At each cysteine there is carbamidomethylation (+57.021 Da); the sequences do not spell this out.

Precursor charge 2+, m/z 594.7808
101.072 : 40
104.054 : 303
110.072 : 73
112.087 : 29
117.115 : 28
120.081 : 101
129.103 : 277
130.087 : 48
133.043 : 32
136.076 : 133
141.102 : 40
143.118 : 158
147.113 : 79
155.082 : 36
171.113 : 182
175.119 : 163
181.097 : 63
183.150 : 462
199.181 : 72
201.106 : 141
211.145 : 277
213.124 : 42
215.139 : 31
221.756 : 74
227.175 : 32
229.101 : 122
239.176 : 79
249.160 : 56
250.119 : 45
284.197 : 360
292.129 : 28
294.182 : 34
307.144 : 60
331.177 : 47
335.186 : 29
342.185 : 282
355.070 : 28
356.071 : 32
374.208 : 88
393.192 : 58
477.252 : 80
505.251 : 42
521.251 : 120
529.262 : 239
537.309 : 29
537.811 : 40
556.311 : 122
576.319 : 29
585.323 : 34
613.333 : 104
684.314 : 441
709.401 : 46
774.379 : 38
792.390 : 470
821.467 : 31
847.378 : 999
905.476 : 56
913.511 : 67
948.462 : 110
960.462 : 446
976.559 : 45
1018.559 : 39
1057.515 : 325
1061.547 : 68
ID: MPIYYQMSR (confident)
PTMs: none
Elemental formula: C53H81N13O14S2
Calculated monoisotopic mass: 1187.5467 Da
Source protein: Ataxin-1-like (ATXN1L, P0C7T5)
Location: 227-235
Organism: Homo sapiens
Residues the ladder does not order: M7-S8
Assigned peaks:
y6: 847.378
int PI-CO: 183.150
y7: 960.462
y5: 684.314
y8: 1057.515
immonium M: 104.054
b3: 342.185
int PI: 211.145
y8^2: 529.262
y1: 175.119
a2: 201.106
immonium Y: 136.076
b2: 229.101
y4: 521.251
int PIY: 374.208
a4: 477.252
y3: 393.192
b4: 505.251
immonium Q: 101.072
immonium R-NH3: 112.087
int YQ: 292.129

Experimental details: The biological source of the sample is Homo sapiens. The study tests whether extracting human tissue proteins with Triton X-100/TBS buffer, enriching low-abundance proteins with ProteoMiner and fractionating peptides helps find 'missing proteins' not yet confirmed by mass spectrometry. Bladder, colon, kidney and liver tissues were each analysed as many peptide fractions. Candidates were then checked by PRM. Recorded for this sample: material: kidney tissue; method: LC-MS/MS, Q Exactive HF. Digested with trypsin. Note that fragmentation was by HCD.